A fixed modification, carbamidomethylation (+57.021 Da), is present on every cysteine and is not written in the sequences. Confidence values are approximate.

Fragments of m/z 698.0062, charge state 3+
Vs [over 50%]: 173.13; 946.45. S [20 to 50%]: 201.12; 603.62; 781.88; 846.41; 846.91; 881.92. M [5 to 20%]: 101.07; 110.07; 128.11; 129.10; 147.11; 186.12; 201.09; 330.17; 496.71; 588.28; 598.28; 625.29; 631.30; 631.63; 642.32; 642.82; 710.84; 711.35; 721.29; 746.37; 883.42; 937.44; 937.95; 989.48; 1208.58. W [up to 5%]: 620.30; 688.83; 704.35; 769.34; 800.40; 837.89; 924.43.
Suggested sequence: TVEAEAAHGTVTRHYRMY [high]
Modified residues: none
Mass error: +0.6 ppm
Share of listed intensity explained: 79%
Protein: Isocitrate dehydrogenase [NADP] cytoplasmic (IDH1, O75874)
Organism: Homo sapiens
Marked peaks: {"imm(H)": 110.07, "a2": 173.13, "EA internal": 201.09, "b2": 201.12, "b3": 330.17, "y15(3+)": 588.28, "y16(3+)": 631.30, "y16(3+) M+1": 631.63, "y10(2+)": 642.32, "y10(2+) M+1": 642.82, "y11(2+)": 710.84, "y11(2+) M+1": 711.35, "y12(2+)": 746.37, "y5": 769.34, "y13(2+)": 781.88, "y14-NH3(2+)": 837.89, "y14(2+)": 846.41, "y14(2+) M+1": 846.91, "y15(2+)": 881.92, "y16-H2O(2+)": 937.44, "y16-H2O(2+) M+1": 937.95, "y16(2+)": 946.45}

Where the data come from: The biological source of the sample is Homo sapiens. Fragmentation | HCD.